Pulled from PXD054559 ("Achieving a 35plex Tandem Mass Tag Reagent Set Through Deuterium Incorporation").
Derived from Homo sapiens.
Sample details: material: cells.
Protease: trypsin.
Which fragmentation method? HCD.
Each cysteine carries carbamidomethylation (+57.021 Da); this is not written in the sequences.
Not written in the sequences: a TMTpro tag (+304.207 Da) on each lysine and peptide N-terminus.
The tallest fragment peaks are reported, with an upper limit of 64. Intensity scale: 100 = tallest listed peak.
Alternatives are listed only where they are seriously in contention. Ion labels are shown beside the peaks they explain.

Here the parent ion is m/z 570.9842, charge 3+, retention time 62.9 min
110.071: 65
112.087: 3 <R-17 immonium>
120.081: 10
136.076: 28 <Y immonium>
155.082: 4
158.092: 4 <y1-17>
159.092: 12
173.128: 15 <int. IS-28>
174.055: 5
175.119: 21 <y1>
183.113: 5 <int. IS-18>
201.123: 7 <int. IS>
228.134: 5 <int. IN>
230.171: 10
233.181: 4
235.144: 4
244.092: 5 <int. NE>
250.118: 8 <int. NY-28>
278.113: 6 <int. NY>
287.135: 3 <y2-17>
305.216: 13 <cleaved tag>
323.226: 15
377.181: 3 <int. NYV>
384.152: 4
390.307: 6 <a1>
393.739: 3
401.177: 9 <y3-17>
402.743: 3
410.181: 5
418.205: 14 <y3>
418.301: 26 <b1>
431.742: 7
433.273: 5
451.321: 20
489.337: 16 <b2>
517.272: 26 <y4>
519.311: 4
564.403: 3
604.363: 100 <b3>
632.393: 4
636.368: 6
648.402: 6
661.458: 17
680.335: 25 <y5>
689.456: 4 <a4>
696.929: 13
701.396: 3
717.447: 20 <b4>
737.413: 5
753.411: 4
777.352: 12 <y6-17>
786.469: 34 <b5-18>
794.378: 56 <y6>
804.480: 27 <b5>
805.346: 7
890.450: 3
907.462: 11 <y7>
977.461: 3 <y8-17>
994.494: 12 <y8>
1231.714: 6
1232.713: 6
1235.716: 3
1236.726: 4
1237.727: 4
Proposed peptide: LADISINYVNER - very strong
Intensity explained: 66% | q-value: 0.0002 | Protein: E3 ubiquitin-protein ligase listerin (LTN1, O94822) | Position in protein: 597-608 | Neutral mass: 1709.931 Da